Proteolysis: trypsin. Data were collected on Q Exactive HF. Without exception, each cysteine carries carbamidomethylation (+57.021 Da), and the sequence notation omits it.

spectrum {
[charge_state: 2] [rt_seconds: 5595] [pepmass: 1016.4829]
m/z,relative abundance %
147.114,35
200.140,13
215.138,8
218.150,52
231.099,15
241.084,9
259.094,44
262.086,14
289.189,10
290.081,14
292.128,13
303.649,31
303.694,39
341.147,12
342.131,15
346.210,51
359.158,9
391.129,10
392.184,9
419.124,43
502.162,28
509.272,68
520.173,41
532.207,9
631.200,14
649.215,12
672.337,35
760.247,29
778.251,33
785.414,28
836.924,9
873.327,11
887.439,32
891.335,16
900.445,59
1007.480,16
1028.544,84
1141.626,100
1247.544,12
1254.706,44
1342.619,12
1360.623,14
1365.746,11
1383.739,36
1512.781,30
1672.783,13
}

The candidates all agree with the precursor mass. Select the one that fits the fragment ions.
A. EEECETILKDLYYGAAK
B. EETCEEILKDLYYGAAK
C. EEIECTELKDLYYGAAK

Final answer: B, EETCEEILKDLYYGAAK.

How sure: confident
Ions assigned: [(147.114, "y1 +K"), (218.150, "y2 +A"), (289.189, "y3 +A"), (346.210, "y4 +G"), (509.272, "y5 +Y"), (672.337, "y6 +Y"), (785.414, "y7 +L"), (900.445, "y8 +D"), (1028.544, "y9 +K"), (1141.626, "y10 +L"), (1254.706, "y11 +I"), (1383.739, "y12 +E"), (1512.781, "y13 +E"), (836.924, "y14 2+ +C"), (887.439, "y15 2+ +T"), (259.094, "b2 +EE"), (520.173, "b4 +TC"), (649.215, "b5 +E"), (778.251, "b6 +E"), (891.335, "b7 +I"), (1247.544, "b10 +LKD"), (1360.623, "b11 +L"), (200.140, "y2-H2O"), (1365.746, "y12-H2O"), (241.084, "b2-H2O"), (342.131, "b3-H2O"), (502.162, "b4-H2O"), (631.200, "b5-H2O"), (760.247, "b6-H2O"), (873.327, "b7-H2O"), (1342.619, "b11-H2O"), (231.099, "a2"), (1007.480, "prec-H2O 2+"), (262.086, "int(TC)"), (290.081, "int(CE)"), (292.128, "int(YGA)"), (391.129, "int(ETC)"), (392.184, "int(DLY)"), (419.124, "int(CEE)"), (532.207, "int(CEEI)")]